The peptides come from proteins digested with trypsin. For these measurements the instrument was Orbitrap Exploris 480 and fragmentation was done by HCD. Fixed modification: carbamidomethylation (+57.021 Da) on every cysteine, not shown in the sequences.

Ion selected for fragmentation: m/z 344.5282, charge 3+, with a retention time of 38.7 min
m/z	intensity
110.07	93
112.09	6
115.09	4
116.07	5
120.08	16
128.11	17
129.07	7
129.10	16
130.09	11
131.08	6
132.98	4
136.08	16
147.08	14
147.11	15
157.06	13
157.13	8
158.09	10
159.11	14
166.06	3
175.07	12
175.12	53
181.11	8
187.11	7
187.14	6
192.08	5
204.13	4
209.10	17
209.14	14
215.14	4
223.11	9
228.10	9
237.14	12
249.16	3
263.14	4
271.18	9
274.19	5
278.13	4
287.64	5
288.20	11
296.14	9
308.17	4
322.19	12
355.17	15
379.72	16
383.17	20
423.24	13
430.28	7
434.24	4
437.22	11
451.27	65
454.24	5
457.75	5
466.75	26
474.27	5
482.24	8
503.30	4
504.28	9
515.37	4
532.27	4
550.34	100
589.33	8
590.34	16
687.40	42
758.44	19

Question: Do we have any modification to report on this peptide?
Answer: No.

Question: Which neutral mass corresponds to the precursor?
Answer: Subtract 1.00728 from the m/z and multiply the result by 3: 1030.563 Da.

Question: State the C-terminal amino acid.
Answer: Arginine, symbol R.

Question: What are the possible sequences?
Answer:
1. VSSAHVYLR (almost certain)

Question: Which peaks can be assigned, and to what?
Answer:
imm H	110.07
imm R-NH3	112.09
imm Y	136.08
int SS-CO	147.08
int SS-H2O	157.06
y1-NH3	158.09
a2	159.11
int SS	175.07
y1	175.12
int AH-CO	181.11
b2	187.11
int AH	209.10
int HV-CO	209.14
int HV	237.14
int VY	263.14
y2-NH3	271.18
int SAH-H2O	278.13
y2	288.20
int SAH	296.14
int AHV	308.17
y6^2	379.72
int SSAH	383.17
y7^2	423.24
y3-NH3	434.24
y3	451.27
a5	454.24
y8-H2O^2	457.75
y8^2	466.75
b5	482.24
y4	550.34
y5	687.40
y6	758.44

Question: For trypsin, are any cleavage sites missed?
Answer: Zero.

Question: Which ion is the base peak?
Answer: m/z 550.34 is identified as y4, representing the last 4 residues (VYLR), charge 1+.